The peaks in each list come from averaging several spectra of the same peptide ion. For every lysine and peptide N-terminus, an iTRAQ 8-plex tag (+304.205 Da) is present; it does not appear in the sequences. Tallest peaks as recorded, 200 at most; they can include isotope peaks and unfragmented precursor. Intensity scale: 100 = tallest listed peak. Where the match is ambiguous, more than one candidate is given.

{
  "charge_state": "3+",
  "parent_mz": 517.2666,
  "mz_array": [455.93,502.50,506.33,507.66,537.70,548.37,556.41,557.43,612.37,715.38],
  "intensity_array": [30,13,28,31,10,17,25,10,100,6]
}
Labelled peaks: y5+ = 612.37, y8++ = 506.33, b7-H2O++ = 537.70
Best candidate: YAFDHGPWPR (0.60)

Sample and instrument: The sample is from Arabidopsis thaliana. Fragmentation mode: CID. Low-resolution MS/MS; allow 0.5 m/z on fragment masses.